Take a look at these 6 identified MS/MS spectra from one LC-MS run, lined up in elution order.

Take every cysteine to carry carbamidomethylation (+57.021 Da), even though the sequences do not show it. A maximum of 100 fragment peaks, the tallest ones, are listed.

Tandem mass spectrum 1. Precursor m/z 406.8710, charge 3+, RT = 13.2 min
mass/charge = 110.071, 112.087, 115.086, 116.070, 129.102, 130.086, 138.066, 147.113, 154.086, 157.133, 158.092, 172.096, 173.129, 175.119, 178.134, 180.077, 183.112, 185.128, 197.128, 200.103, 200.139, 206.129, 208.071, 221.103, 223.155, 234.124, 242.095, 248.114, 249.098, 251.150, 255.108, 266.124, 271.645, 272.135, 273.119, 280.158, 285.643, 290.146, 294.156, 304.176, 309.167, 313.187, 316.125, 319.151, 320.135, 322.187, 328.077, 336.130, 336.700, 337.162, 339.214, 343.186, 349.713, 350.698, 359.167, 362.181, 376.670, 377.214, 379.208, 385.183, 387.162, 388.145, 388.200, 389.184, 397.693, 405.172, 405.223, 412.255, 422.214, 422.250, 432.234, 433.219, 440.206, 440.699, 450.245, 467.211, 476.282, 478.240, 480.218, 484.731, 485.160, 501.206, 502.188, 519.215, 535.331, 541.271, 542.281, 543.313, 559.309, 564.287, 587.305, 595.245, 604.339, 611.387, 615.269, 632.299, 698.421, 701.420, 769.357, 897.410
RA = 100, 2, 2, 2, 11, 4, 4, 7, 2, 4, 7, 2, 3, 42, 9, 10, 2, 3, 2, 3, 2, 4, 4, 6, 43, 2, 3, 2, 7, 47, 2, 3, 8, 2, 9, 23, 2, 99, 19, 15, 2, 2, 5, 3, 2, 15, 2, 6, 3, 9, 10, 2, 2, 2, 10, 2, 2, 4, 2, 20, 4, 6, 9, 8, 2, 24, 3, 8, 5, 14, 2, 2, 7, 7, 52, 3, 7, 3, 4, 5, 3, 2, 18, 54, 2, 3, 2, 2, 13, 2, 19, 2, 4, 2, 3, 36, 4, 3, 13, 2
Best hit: HLAQHLNN(+0.98)DR
Confidence: confident, 99%
Competing matches: -
Explained intensity: 75%
Annotation: 110.071 is immonium H | 112.087 is immonium R-17 | 157.133 is internal-LA-28 | 158.092 is y1-17 | 175.119 is y1 | 185.128 is internal-LA | 200.103 is internal-AQ | 223.155 is a2 | 251.150 is b2 | 266.124 is internal-QH | 272.135 is y2-18 | 273.119 is y2-17 | 285.643 is b5-17^2 | 290.146 is y2 | 294.156 is b5^2 | 304.176 is b3-18 | 313.187 is internal-LAQ | 322.187 is b3 | 337.162 is internal-AQH | 350.698 is b6^2 | 376.670 is y6-17^2 | 379.208 is internal-QHL | 385.183 is y6^2 | 387.162 is y3-18 | 388.145 is y3-17 | 405.172 is y3 | 422.250 is a4 | 432.234 is b4-18 | 433.219 is b4-17 | 440.206 is y7-18^2 | 440.699 is y7-17^2 | 450.245 is b4 | 480.218 is internal-HLNN(+0.98) | 484.731 is y8^2 | 501.206 is y4-18 | 502.188 is y4-17 | 519.215 is y4 | 541.271 is y9^2 | 559.309 is a5 | 587.305 is b5 | 615.269 is y5-17 | 632.299 is y5 | 769.357 is y6 | 897.410 is y7

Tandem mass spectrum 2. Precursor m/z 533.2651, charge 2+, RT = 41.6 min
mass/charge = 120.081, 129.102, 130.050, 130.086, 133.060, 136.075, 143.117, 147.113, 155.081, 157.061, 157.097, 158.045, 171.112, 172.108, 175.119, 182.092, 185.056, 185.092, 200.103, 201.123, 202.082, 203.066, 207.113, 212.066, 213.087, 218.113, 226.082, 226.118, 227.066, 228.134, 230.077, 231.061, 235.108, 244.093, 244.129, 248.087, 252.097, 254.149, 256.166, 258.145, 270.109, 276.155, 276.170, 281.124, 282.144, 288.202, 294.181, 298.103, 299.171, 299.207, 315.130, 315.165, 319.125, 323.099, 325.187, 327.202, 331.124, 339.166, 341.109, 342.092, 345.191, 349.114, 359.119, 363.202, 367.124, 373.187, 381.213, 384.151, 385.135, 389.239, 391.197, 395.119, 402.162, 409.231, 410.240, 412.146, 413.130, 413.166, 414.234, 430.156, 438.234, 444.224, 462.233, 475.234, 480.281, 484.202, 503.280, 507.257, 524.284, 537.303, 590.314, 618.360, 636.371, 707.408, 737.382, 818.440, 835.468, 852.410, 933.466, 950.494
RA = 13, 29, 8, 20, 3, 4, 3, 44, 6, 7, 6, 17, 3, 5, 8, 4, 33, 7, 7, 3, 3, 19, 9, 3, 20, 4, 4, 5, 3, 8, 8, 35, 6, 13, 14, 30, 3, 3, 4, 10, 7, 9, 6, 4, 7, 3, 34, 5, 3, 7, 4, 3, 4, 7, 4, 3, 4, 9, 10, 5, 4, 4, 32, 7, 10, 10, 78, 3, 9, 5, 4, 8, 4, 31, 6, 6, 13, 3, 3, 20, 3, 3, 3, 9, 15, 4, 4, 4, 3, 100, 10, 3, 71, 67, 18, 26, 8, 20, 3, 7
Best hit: N(+0.98)DQAVGVSFK
Confidence: confident, 99%
Competing matches: -
Explained intensity: 67%
Annotation: 120.081 is immonium F | 129.102 is y1-18 | 130.086 is y1-17 | 143.117 is internal-AV-28 | 147.113 is y1 | 157.097 is internal-VG | 171.112 is internal-AV | 172.108 is internal-QA-28 | 200.103 is internal-QA | 203.066 is a2 | 207.113 is internal-SF-28 | 226.118 is internal-GVS-18 | 228.134 is internal-AVG | 231.061 is b2 | 235.108 is internal-SF | 244.093 is internal-DQ | 244.129 is internal-GVS | 256.166 is internal-VGV | 276.170 is y2-18 | 294.181 is y2 | 299.171 is internal-QAV | 315.130 is internal-DQA | 327.202 is internal-AVGV | 331.124 is a3 | 341.109 is b3-18 | 342.092 is b3-17 | 359.119 is b3 | 363.202 is y3-18 | 381.213 is y3 | 391.197 is internal-GVSF | 402.162 is a4 | 409.231 is y8-18^2 | 412.146 is b4-18 | 413.130 is b4-17 | 430.156 is b4 | 480.281 is y4 | 537.303 is y5 | 618.360 is y6-18 | 636.371 is y6 | 707.408 is y7 | 818.440 is y8-17 | 835.468 is y8 | 933.466 is y9-17 | 950.494 is y9

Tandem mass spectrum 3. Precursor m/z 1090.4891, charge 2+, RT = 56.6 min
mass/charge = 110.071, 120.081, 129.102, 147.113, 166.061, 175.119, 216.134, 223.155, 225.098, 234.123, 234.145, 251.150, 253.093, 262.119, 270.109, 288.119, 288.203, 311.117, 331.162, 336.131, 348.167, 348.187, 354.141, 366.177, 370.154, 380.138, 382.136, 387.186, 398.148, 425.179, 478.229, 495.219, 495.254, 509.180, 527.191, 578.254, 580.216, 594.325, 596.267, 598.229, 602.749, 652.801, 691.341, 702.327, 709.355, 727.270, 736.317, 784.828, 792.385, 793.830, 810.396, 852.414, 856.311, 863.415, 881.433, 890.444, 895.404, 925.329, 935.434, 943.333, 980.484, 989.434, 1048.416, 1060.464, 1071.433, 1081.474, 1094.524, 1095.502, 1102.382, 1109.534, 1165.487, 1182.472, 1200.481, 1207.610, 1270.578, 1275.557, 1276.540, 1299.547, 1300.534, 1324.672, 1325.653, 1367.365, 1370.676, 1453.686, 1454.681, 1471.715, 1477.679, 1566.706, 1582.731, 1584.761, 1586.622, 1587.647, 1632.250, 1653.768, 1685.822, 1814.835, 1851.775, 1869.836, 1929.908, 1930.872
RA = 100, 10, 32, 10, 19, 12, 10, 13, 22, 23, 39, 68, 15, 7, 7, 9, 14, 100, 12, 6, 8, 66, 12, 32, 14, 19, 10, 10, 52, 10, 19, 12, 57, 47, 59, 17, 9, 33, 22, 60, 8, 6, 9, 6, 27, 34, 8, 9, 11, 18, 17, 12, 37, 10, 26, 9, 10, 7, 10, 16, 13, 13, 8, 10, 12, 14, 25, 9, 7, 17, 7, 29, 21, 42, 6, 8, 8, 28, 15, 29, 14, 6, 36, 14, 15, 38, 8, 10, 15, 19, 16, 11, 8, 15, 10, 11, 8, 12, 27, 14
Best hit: (+42.01)-MHSEAEESKEVATDVFNSK
Confidence: fairly confident, 90%
Competing matches: -
Explained intensity: 64%
Annotation: 110.071 is immonium H | 120.081 is immonium F | 129.102 is y1-18 | 147.113 is y1 | 216.134 is y2-18 | 225.098 is internal-HS | 234.123 is internal-FN-28 | 234.145 is y2 | 262.119 is internal-FN | 270.109 is internal-SEA-18 | 288.119 is internal-SEA | 311.117 is b2 | 331.162 is y3-17 | 336.131 is internal-HSE-18 | 348.187 is y3 | 354.141 is internal-HSE | 370.154 is a3 | 380.138 is b3-18 | 387.186 is internal-VATD | 398.148 is b3 | 425.179 is internal-HSEA | 478.229 is y4-17 | 495.254 is y4 | 509.180 is b4-18 | 527.191 is b4 | 580.216 is b5-18 | 594.325 is y5 | 598.229 is b5 | 691.341 is y6-18 | 709.355 is y6 | 727.270 is b6 | 736.317 is b13^2 | 784.828 is b14-18^2 | 792.385 is y7-18 | 793.830 is b14^2 | 810.396 is y7 | 856.311 is b7 | 863.415 is y8-18 | 881.433 is y8 | 925.329 is b8-18 | 935.434 is y17^2 | 943.333 is b8 | 1071.433 is b9 | 1081.474 is precursor-18^2 | 1109.534 is y10 | 1182.472 is b10-18 | 1200.481 is b10 | 1299.547 is b11 | 1324.672 is y12 | 1582.731 is y14 | 1653.768 is y15 | 1869.836 is y17

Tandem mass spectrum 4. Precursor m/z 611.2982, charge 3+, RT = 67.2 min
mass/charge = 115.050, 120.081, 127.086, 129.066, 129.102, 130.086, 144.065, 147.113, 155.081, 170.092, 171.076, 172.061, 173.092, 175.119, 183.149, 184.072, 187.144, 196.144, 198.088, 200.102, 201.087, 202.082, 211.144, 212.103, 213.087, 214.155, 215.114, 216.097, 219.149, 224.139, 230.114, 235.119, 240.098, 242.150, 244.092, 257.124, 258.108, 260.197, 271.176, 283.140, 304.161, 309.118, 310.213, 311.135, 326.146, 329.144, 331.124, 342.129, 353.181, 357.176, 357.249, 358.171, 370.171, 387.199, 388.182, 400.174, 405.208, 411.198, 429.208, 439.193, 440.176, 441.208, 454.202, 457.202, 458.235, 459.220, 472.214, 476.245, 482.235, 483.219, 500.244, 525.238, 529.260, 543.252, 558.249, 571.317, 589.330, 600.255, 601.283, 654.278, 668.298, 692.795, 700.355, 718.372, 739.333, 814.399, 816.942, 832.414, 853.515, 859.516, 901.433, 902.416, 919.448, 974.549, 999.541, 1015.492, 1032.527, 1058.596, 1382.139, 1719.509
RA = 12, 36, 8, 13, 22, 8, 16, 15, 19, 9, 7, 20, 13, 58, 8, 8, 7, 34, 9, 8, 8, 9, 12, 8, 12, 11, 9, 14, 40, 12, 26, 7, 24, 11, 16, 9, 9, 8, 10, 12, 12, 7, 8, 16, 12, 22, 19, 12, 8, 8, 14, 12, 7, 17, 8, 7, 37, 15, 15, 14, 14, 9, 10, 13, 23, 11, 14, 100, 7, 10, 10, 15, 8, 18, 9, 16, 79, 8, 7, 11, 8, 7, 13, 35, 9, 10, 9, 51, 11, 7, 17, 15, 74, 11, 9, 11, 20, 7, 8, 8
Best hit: (+43.01)-ATQQAEQLSNELATER
Confidence: confident, 99%
Competing matches: -
Explained intensity: 62%
Annotation: 115.050 is b1 | 155.081 is internal-AT-18 | 173.092 is internal-AT | 175.119 is y1 | 184.072 is internal-SN-18 | 198.088 is b2-18 | 200.102 is internal-QA | 201.087 is internal-AE | 202.082 is internal-SN | 214.155 is internal-QL-28 | 216.097 is b2 | 230.114 is y4-17^2 | 240.098 is internal-EQ-18 | 242.150 is internal-QL | 244.092 is internal-NE | 257.124 is internal-QQ | 258.108 is internal-EQ | 304.161 is y2 | 311.135 is internal-QAE-18 | 326.146 is b3-18 | 329.144 is internal-QAE | 331.124 is internal-SNE | 357.176 is internal-NEL | 358.171 is internal-TQQ | 387.199 is y3-18 | 388.182 is y3-17 | 405.208 is y3 | 429.208 is internal-TQQA | 454.202 is b4-18 | 457.202 is internal-QQAE | 458.235 is y4-18 | 459.220 is y4-17 | 472.214 is b4 | 476.245 is y4 | 525.238 is b5-18 | 543.252 is b5 | 571.317 is y5-18 | 589.330 is y5 | 654.278 is b6-18 | 700.355 is y6-18 | 718.372 is y6 | 814.399 is y7-18 | 832.414 is y7 | 901.433 is y8-18 | 902.416 is y8-17 | 919.448 is y8 | 1032.527 is y9

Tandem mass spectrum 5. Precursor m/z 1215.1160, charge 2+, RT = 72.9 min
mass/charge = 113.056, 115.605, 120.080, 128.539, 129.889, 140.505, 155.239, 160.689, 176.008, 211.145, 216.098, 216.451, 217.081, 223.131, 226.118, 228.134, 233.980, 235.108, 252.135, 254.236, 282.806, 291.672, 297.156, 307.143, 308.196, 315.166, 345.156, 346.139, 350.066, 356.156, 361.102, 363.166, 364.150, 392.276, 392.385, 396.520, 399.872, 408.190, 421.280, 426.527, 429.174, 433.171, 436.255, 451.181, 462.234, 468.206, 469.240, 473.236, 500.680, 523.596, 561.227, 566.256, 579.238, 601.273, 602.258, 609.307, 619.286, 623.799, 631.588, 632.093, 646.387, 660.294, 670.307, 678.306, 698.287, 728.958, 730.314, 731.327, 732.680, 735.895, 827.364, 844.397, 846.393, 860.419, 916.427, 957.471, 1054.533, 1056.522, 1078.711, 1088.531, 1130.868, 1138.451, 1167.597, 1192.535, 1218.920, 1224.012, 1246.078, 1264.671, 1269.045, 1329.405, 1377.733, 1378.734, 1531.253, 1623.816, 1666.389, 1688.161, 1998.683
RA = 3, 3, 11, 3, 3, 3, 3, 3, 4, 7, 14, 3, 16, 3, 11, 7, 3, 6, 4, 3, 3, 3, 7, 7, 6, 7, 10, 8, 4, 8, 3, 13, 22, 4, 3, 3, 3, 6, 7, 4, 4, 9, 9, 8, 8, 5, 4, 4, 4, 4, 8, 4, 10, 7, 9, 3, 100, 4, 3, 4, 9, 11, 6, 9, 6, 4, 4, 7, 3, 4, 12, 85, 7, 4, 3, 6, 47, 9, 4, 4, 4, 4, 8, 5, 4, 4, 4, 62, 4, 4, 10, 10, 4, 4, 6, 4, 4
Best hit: SEFSQVASNTIPLPLPQPNTCK via the M+1 peak
Confidence: fairly confident, 90%
Competing matches: -
Explained intensity: 70%
Annotation: 120.080 is immonium F | 211.145 is internal-IP | 216.098 is internal-SQ | 217.081 is b2 | 226.118 is internal-PQ | 228.134 is internal-QV | 235.108 is internal-FS | 297.156 is internal-SQV-18 | 307.143 is y2 | 308.196 is internal-PLP | 315.166 is internal-SQV | 345.156 is internal-FSQ-18 | 346.139 is b3-18 | 363.166 is internal-FSQ | 364.150 is b3 | 408.190 is y3 | 421.280 is internal-IPLP | 433.171 is b4-18 | 436.255 is internal-PLPQ | 451.181 is b4 | 462.234 is internal-FSQV | 561.227 is b5-18 | 579.238 is b5 | 601.273 is y5-18 | 602.258 is y5-17 | 619.286 is y5 | 646.387 is internal-PLPLPQ | 660.294 is b6-18 | 678.306 is b6 | 698.287 is internal-PQPNTC | 730.314 is y6-17 | 731.327 is b7-18 | 827.364 is y7-17 | 844.397 is y7 | 957.471 is y8 | 1054.533 is y9 | 1264.671 is y11

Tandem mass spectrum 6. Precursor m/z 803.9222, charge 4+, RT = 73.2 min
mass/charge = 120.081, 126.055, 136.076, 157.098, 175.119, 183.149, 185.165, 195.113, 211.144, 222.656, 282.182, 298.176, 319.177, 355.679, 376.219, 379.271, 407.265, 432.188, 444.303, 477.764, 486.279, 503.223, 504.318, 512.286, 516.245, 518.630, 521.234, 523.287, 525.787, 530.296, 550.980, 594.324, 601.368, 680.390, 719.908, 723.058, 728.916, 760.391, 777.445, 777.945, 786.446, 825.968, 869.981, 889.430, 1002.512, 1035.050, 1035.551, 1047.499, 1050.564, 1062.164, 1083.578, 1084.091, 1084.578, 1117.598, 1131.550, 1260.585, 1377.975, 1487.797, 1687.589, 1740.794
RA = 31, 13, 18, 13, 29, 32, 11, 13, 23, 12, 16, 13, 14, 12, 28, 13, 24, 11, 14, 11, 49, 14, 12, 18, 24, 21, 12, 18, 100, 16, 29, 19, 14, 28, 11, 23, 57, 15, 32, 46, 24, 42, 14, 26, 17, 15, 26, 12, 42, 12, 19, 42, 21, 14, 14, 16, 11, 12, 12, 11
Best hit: ASGSFAPISQTPPSFSPPPPLVPPAPEDLRR
Confidence: fairly confident, 90%
Competing matches: -
Explained intensity: 63%
Annotation: 120.081 is immonium F | 175.119 is y1 | 183.149 is internal-PI-28 | 195.113 is internal-PP | 211.144 is internal-PI | 222.656 is y3^2 | 282.182 is internal-API | 298.176 is internal-PIS | 407.265 is internal-PPLV | 432.188 is b5-18 | 444.303 is y3 | 486.279 is y13^3 | 503.223 is b6-18 | 504.318 is internal-PPPLV | 516.245 is internal-PPSFS | 518.630 is y14^3 | 521.234 is b6 | 525.787 is y9^2 | 550.980 is y15^3 | 601.368 is internal-PPPPLV | 680.390 is y12^2 | 719.908 is y13-18^2 | 728.916 is y13^2 | 777.445 is y14^2 | 777.945 is y14^2 13C | 825.968 is y15^2 | 1035.050 is y19^2 | 1035.551 is y19^2 13C | 1047.499 is b11 | 1050.564 is y9 | 1083.578 is y20^2

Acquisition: Sample origin: Homo sapiens. Sample conditions: clinical group: histologically normal; time: adult; material: prostate; extract: basic reversed-phase peptide fractionation; method: basic reversed-phase fractionation, LTQ Orbitrap Elite; fraction: 22. The sample was digested using trypsin. Fragmentation by HCD.